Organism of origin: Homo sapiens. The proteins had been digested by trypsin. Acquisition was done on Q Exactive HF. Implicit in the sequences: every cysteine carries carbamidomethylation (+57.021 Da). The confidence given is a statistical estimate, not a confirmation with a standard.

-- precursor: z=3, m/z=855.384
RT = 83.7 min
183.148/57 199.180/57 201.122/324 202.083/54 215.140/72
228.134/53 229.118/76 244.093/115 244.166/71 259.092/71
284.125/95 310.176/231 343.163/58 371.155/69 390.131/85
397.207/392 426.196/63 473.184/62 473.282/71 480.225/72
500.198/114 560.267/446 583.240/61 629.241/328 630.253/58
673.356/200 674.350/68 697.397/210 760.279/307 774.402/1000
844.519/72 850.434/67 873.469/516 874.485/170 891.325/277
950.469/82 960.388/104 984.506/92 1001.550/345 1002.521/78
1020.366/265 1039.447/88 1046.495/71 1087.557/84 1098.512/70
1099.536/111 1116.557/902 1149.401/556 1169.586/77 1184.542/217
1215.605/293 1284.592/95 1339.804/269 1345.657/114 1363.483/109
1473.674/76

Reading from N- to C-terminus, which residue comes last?
The residue is lysine (K).

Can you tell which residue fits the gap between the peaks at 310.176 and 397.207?
Between the peaks lies a gap of 87.031, matching serine (S), for which the residue mass is 87.032.

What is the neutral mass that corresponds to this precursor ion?
M = (m/z − 1.00728) × 3 = 2563.130 Da.

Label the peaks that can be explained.
  310.18 y2
  397.21 y3
  560.27 y4
  673.36 y5
  774.40 y6
  873.47 y7
  1116.56 y9
  201.12 b2
  960.39 b9
  984.51 y8-NH3
  1099.54 y9-NH3
  215.14 internal TL
  228.13 internal QV
  229.12 internal EV
  244.09 internal DQ
  259.09 internal EE
  284.13 internal PGE
  343.16 internal VDQ
  371.16 internal PGES
  390.13 internal EEM
  473.18 internal EEVD
  500.20 internal PGESE
  629.24 internal PGESEE

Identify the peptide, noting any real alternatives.
* SLPGESEEMMEEVDQVTLYSYK	99%

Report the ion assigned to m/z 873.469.
For m/z 873.469, the assignment is y7: the last 7 residues (VTLYSYK), charge 1+.